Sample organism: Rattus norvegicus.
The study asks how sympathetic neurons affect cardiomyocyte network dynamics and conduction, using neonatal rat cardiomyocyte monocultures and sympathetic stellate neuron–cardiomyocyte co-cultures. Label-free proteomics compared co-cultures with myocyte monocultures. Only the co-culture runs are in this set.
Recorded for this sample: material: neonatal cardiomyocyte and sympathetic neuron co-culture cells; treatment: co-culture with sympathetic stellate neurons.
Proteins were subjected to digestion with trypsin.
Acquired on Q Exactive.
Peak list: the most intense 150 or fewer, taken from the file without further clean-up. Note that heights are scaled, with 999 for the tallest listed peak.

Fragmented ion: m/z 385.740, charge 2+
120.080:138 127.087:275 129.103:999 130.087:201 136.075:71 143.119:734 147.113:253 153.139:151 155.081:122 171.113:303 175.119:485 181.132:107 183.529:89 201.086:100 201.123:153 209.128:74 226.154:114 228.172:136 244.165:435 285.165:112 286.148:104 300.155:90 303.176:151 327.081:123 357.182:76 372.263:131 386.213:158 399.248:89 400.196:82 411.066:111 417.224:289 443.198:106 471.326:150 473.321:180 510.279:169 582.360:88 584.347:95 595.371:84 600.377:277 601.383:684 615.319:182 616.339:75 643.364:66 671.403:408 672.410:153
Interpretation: VAEVKPK (0.99)
Matched intensity: 47% | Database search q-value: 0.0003 | Species: Rattus norvegicus | Observed mass: 769.465 Da
Matched peaks:
y1-H2O	129.10
a2	143.12
y2	244.17
y6	671.40
b2	171.11
y5	600.38
y1	147.11
y1-NH3	130.09
y6 13C	672.41
y4	471.33
y3	372.26
y2-H2O	226.15
b3	300.16
y5-H2O	582.36